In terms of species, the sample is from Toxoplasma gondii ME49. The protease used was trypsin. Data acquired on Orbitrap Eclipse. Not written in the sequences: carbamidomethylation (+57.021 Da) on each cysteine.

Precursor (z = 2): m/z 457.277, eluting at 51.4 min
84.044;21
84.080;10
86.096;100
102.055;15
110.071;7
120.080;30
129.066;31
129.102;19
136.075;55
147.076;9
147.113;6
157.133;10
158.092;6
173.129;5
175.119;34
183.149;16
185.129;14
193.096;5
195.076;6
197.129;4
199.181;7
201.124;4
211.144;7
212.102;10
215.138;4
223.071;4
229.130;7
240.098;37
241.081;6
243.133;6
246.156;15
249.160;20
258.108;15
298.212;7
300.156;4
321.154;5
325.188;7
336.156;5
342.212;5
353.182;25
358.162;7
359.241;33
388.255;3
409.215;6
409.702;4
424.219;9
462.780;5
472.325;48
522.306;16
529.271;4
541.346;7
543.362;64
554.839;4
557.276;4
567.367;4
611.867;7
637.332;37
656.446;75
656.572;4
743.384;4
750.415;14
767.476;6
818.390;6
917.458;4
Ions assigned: 84.04 -> E-H2O immonium, 86.10 -> L/I immonium, 102.06 -> a1, 157.13 -> int(LA-CO), 158.09 -> y1-NH3, 175.12 -> y1, 185.13 -> int(LA), 229.13 -> y2-NH3, 240.10 -> b2-H2O, 241.08 -> b2-NH3, 246.16 -> y2, 258.11 -> b2, 298.21 -> int(LAL), 342.21 -> y3-NH3, 353.18 -> b3-H2O, 359.24 -> y3, 424.22 -> b4-H2O, 472.33 -> y4, 543.36 -> y5, 656.45 -> y6, 767.48 -> y7-NH3
Best hit: EQLALLAR, 99%
Modified residues: none | Molecular formula: C40H72N12O12 | Protein match: RNA polymerase I specific transcription initiation factor RRN3 (TGME49_238880, S8F4W9) | Organism: Toxoplasma gondii | Order not fixed by the main ion series: E1-Q2